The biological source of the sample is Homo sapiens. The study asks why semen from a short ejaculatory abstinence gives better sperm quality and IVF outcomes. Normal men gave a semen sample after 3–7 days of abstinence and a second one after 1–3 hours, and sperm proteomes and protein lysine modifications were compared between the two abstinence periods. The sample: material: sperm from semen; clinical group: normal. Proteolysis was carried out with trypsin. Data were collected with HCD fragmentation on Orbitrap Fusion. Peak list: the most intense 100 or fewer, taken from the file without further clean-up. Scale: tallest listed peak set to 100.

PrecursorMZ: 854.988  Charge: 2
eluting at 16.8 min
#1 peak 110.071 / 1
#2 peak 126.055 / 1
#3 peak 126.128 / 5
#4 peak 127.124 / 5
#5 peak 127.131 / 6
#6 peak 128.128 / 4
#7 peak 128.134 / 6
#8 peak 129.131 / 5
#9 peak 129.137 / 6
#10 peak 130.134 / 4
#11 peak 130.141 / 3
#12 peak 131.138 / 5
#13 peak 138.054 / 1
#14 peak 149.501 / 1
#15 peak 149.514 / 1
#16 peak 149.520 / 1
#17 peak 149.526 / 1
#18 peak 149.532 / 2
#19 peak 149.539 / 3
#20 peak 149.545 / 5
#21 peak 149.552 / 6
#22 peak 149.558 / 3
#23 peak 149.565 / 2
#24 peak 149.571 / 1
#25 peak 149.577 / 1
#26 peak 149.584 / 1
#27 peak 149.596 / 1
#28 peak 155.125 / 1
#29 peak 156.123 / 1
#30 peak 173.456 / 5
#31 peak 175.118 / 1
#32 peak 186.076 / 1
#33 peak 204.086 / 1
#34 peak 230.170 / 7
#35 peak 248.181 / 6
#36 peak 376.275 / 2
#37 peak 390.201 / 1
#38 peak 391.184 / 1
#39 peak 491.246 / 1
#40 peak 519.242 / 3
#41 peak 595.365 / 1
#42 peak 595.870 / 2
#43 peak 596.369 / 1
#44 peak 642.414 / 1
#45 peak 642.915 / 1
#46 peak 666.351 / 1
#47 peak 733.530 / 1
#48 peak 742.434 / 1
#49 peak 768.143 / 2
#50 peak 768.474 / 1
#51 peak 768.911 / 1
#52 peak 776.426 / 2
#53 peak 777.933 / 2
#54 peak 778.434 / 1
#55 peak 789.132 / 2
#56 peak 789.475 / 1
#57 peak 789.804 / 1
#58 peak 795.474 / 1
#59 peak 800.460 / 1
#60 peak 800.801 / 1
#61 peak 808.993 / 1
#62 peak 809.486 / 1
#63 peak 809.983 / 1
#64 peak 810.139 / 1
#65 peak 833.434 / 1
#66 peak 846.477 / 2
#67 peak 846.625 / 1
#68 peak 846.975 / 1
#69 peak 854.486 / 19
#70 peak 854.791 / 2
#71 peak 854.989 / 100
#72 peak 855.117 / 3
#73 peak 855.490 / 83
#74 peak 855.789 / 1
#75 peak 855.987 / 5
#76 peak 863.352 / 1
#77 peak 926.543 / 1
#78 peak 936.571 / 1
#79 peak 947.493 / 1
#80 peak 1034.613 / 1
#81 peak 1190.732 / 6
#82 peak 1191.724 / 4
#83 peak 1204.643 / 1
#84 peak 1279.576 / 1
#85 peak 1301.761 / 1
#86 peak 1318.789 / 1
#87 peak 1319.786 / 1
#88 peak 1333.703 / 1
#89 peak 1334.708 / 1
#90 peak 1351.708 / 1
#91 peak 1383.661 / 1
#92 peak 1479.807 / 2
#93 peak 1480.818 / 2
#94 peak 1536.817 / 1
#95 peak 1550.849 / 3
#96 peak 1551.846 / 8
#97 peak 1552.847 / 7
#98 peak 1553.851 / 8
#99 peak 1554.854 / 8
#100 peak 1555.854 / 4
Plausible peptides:
#1 [+229.1629]-C[+57.0215]Q[+0.9840]PSC[+57.0215]LK[+229.1629]K[+229.1629] (prob. 0.98)
Theoretical neutral mass: 1707.9620 Da
Bonds covered: 5 of 7
Species: Homo sapiens
Observed mass: 1707.961 Da
Order taken from the database: P3-C5
Ion assignments: 376.275 y(1) | 733.530 y(2) | 846.625 y(3) | 1190.732 y(6) | 595.870 y(6) 2+ | 1319.786 y(7) | 390.201 b(1) | 519.242 b(2) | 863.352 b(5) | 1333.703 b(7) | 1301.761 y(7)-H2O | 491.246 a(2) | 846.477 precursor-NH3 2+ | 854.989 precursor 2+ | 230.170 tag ion | 126.128 reporter | 127.124 reporter | 127.131 reporter | 128.128 reporter | 128.134 reporter | 129.131 reporter | 129.137 reporter | 130.134 reporter | 130.141 reporter | 131.138 reporter | 596.369 y(6) 2+ 13C | 846.975 precursor-NH3 2+ 13C | 855.490 precursor 2+ 13C | 855.987 precursor 2+ 13C2 | 1334.708 b(7) 13C